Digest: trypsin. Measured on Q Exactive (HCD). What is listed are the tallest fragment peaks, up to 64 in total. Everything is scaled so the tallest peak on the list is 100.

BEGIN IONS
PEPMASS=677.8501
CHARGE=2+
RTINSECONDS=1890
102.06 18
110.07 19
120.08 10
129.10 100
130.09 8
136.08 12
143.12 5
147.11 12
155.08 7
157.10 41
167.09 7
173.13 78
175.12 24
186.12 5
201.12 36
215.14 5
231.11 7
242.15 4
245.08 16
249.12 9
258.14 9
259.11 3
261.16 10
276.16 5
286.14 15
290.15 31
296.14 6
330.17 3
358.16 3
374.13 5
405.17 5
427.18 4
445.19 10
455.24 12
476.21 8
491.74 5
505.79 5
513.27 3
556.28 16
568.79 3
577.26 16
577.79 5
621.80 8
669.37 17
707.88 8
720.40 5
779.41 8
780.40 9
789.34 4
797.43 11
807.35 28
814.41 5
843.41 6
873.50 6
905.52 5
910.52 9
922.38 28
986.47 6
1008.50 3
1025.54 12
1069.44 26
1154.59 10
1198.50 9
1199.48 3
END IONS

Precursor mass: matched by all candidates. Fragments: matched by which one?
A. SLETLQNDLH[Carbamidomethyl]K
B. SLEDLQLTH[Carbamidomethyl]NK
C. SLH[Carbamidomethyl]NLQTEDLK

(B)
Compare the matched b and y ions: 7 for A, 14 for B and 4 for C.

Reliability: 90%
Ions assigned: y1 = 147.11 | y2 = 261.16 | y3 = 455.24 | y4 = 556.28 | y5 = 669.37 | y6 = 797.43 | y7 = 910.52 | y8 = 1025.54 | y8(2+) = 513.27 | y9 = 1154.59 | y9(2+) = 577.79 | b2 = 201.12 | b3 = 330.17 | b4 = 445.19 | y1-H2O = 129.10 | y1-NH3 = 130.09 | y6-H2O = 779.41 | y6-NH3 = 780.40 | y8-NH3 = 1008.50 | y9-H2O(2+) = 568.79 | b4-H2O = 427.18 | a2 = 173.13 | internal-LED = 358.16 | immonium E = 102.06 | immonium H = 110.07